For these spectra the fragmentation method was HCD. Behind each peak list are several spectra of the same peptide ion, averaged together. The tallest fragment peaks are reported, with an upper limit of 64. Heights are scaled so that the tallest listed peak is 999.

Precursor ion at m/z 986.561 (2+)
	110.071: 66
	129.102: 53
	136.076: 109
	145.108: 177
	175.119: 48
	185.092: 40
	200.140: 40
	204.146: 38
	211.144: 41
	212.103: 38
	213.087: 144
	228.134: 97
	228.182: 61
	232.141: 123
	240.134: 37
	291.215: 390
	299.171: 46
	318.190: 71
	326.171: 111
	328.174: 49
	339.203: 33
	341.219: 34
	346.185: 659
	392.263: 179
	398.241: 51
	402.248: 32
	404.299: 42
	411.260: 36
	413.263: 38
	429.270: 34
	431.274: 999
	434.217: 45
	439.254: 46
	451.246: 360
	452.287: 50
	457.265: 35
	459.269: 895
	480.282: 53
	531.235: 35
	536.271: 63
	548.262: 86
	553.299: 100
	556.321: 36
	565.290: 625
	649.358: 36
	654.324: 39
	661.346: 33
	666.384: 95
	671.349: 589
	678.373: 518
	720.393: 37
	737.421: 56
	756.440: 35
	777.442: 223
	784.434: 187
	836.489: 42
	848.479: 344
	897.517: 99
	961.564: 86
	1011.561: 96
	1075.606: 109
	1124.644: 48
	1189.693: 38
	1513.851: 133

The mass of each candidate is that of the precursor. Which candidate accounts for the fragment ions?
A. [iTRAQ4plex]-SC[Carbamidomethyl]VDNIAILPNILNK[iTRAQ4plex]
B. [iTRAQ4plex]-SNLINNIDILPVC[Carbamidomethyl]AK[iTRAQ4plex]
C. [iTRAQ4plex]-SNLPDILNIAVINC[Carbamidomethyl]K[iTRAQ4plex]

Best fit: C

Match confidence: confident, 99%
Ion assignments:
291.22 → y(1)
451.25 → y(2)
565.29 → y(3)
678.37 → y(4)
777.44 → y(5)
848.48 → y(6)
961.56 → y(7)
1075.61 → y(8)
1513.85 → y(12)
232.14 → b(1)
346.19 → b(2)
459.27 → b(3)
556.32 → b(4)
671.35 → b(5)
784.43 → b(6)
897.52 → b(7)
1011.56 → b(8)
1124.64 → b(9)
434.22 → y(2)-NH3
548.26 → y(3)-NH3
661.35 → y(4)-NH3
328.17 → b(2)-H2O
654.32 → b(5)-NH3
204.15 → a(1)
318.19 → a(2)
431.27 → a(3)
756.44 → a(6)
185.09 → internal-PD-CO
200.14 → internal-NL-CO
211.14 → internal-LP
213.09 → internal-PD
228.13 → internal-NL
299.17 → internal-NIA
326.17 → internal-LPD
341.22 → internal-ILN
398.24 → internal-NIAV
439.25 → internal-LPDI
553.30 → internal-PDILN
666.38 → internal-PDILNI
145.11 → cleaved tag